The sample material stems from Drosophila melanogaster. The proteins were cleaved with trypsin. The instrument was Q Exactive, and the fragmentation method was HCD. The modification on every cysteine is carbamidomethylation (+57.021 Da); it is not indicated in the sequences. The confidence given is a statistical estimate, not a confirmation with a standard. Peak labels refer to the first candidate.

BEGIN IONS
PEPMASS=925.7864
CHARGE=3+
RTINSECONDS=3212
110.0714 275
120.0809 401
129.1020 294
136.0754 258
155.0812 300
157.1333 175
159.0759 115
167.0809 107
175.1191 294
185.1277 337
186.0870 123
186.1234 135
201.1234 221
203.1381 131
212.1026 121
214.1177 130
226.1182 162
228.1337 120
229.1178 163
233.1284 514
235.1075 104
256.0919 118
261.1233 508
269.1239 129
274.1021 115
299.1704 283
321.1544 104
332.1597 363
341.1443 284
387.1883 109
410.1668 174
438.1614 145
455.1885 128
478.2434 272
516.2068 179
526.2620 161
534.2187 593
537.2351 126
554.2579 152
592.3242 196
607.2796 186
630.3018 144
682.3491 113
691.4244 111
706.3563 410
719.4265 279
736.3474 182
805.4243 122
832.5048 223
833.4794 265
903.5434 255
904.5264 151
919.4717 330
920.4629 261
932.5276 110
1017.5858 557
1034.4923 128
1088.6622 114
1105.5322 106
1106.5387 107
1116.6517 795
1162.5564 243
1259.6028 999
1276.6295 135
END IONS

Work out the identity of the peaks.
  175.1191 y1 +R
  478.2434 y4 +ATM
  607.2796 y5 +E
  706.3563 y6 +V
  805.4243 y7 +V
  919.4717 y8 +N
  1034.4923 y9 +D
  1105.5322 y10 +A
  1162.5564 y11 +G
  630.3018 y12++ +P
  185.1277 b2 +LA
  299.1704 b3 +N
  1259.6028 b12
  157.1333 a2
  226.1182 int. PGA
  269.1239 int. PNG
  341.1443 int. PGAD
  455.1885 int. PGADN
  554.2579 int. PNGPST
  120.0809 immonium F
  1106.5387 y10 iso1

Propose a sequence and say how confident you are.
LANVDFFPNGPSTGVPGADNVVEATMR
Reliability: 0.99